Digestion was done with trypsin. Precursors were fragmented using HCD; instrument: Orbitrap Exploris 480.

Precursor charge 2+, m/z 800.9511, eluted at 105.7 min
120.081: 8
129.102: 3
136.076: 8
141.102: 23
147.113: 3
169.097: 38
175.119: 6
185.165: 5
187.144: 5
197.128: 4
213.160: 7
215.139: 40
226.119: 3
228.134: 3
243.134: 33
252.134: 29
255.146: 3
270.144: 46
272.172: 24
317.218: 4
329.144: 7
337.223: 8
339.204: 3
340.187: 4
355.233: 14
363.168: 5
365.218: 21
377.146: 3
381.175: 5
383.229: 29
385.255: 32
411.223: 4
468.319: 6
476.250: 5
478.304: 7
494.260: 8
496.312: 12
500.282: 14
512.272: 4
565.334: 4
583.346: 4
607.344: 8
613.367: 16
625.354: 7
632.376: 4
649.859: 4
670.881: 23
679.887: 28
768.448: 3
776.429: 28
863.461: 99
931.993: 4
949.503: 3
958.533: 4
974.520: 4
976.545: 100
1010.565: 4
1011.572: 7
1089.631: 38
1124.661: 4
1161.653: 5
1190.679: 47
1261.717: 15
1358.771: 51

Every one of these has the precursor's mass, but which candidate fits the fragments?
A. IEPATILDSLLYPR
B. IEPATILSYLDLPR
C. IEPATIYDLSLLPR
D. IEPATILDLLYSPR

(B)
Match counts for b and y ions: 14 for A, 18 for B, 14 for C and 14 for D.

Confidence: confident
What each peak is: 136.076 -> imm Y, 141.102 -> PA-CO internal, 169.097 -> PA internal, 175.119 -> y(1)+, 215.139 -> a(2)+, 243.134 -> b(2)+, 252.134 -> PAT-H2O internal, 255.146 -> y(2)-NH3+, 270.144 -> PAT internal, 272.172 -> y(2)+, 340.187 -> b(3)+, 383.229 -> a(4)+, 385.255 -> y(3)+, 411.223 -> b(4)+, 494.260 -> b(5)-H2O+, 496.312 -> PATIL internal, 500.282 -> y(4)+, 512.272 -> b(5)+, 583.346 -> PATILS internal, 607.344 -> b(6)-H2O+, 613.367 -> y(5)+, 625.354 -> b(6)+, 670.881 -> y(12)-H2O++, 679.887 -> y(12)++, 776.429 -> y(6)+, 863.461 -> y(7)+, 958.533 -> y(8)-H2O+, 976.545 -> y(8)+, 1089.631 -> y(9)+, 1190.679 -> y(10)+, 1261.717 -> y(11)+, 1358.771 -> y(12)+